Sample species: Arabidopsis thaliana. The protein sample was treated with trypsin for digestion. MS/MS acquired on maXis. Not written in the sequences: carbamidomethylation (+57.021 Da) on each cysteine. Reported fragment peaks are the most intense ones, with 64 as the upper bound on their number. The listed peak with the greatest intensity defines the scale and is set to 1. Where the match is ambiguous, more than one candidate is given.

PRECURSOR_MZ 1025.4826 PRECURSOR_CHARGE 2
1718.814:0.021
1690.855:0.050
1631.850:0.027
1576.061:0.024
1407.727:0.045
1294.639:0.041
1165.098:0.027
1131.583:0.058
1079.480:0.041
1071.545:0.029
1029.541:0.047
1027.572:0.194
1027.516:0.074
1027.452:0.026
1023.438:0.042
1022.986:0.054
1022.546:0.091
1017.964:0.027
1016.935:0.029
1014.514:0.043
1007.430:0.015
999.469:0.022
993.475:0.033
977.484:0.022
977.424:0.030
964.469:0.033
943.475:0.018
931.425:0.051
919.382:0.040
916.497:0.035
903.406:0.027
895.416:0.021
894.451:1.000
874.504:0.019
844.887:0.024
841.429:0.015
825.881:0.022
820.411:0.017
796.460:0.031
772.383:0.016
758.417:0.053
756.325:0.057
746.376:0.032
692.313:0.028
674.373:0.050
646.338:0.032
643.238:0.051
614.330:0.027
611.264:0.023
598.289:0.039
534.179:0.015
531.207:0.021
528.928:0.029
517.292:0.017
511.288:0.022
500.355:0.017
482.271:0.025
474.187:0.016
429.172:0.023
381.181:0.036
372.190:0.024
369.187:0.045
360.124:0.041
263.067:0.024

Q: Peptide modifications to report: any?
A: Yes. The peptide carries the following: oxidation on M2.

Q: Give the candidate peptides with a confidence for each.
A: DM(ox)PPGELYSQSAIYIAAAH
Assignment confidence: near certain, 99%

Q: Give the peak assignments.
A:
y4+ 369.187
y5+ 482.271
y7+ 758.417
y9+ 916.497
y11+ 1131.583
y12+ 1294.639
y13+ 1407.727
y16+ 1690.855
y17++ 894.451
b2+ 263.067
b3+ 360.124
b6+ 643.238
b7+ 756.325
b8+ 919.382
y10-NH3+ 1027.516

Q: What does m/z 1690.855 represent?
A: Peak m/z 1690.855 -> y16+: the last 16 residues (PGELYSQSAIYIAAAH), charge 1+.

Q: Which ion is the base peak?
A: That's y17++ at m/z 894.451, in other words the last 17 residues (PPGELYSQSAIYIAAAH), charge 2+.

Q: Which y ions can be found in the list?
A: y4, y5, y7, y9, y11, y12, y13, y16 and y17.